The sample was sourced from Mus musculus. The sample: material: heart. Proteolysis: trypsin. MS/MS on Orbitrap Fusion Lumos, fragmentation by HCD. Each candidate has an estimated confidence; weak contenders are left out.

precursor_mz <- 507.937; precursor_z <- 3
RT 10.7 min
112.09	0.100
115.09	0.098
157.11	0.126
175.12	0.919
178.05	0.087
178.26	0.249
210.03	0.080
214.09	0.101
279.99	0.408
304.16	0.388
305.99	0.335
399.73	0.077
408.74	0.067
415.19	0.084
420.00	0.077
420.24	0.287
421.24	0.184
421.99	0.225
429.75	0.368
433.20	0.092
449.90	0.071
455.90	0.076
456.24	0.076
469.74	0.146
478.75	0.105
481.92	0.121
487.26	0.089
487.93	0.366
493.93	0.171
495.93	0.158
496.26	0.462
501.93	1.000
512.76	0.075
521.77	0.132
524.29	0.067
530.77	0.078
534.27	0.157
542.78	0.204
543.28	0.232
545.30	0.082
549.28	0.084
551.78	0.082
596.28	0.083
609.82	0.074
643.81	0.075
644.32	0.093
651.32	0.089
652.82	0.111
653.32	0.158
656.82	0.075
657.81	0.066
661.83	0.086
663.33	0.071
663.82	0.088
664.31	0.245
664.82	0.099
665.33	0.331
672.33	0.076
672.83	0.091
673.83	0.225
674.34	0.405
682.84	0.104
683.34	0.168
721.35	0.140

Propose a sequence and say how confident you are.
[TMTpro]-DEDRLREER
Assignment confidence: confident

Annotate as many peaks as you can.
175.12,y1 +R
304.16,y2 +E
433.20,y3 +E
429.75,y6^2+ +RLR
487.26,y7^2+ +D
551.78,y8^2+ +E
420.24,b1 +[TMTpro]-D
549.28,b2 +E
664.31,b3 +D
545.30,b6^2+ +RLR
609.82,b7^2+ +E
157.11,y1-H2O
415.19,y3-H2O
421.24,y6-NH3^2+
478.75,y7-NH3^2+
542.78,y8-H2O^2+
543.28,y8-NH3^2+
501.93,p-H2O^3+
112.09,imm R-NH3

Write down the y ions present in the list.
y1, y2, y3, y6, y7 and y8.

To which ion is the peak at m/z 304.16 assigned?
m/z 304.16 is identified as y2, representing the last 2 residues (ER), charge 1+.